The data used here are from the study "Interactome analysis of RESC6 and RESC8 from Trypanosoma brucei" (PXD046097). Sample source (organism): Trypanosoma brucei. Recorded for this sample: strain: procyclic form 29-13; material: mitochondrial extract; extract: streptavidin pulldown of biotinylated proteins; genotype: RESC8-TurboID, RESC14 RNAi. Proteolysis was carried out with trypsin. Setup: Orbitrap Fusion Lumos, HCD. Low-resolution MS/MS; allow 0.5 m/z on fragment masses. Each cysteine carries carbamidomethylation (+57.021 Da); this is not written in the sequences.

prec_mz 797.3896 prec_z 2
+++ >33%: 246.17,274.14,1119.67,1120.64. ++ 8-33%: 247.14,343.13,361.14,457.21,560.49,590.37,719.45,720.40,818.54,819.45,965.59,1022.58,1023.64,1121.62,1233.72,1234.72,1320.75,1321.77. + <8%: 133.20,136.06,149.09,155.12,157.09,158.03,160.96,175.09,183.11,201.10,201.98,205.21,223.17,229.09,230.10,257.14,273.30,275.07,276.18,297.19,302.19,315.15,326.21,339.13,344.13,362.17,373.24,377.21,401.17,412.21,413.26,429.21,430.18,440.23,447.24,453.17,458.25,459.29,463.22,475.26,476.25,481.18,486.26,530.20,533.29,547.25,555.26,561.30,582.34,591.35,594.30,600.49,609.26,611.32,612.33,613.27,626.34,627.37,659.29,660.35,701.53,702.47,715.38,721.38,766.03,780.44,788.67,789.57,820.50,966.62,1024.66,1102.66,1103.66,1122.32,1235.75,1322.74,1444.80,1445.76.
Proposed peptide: CLSNPGFVEGGVTTR
P(correct): 99%
Close rivals: -
Chemical formula: C67H108N20O23S | Calculated mass: 1592.7617 Da | Bond coverage: 10 of 14 | From protein: 3-methylcrotonyl-CoA carboxylase, putative (Tb08.10K10.840, Q57YQ4) | Protein positions: 446-460 | Organism: Trypanosoma brucei | Precursor neutral mass: 1592.765 Da | Peptide ends: one end was not made by the enzyme
Peak labels: a1 at 133.20, a2 at 246.17, b2 at 274.14, b3-H2O at 343.13, b3 at 361.14, b3 13C at 362.17, y3 at 377.21, a4 at 447.24, b4-H2O at 457.21, b4 at 475.26, y5 at 533.29, b5-NH3 at 555.26, y11^2 at 560.49, y6 at 590.37, y6 13C at 591.35, b6-H2O at 611.32, b6-NH3 at 612.33, y7-H2O at 701.53, y7 at 719.45, y7 13C at 720.40, y8 at 818.54, y8 13C at 819.45, y9 at 965.59, y9 13C at 966.62, y10 at 1022.58, y10 13C at 1023.64, y11-NH3 at 1102.66, y11 at 1119.67, y11 13C at 1120.64, y12 at 1233.72, y12 13C at 1234.72, y13 at 1320.75, y13 13C at 1321.77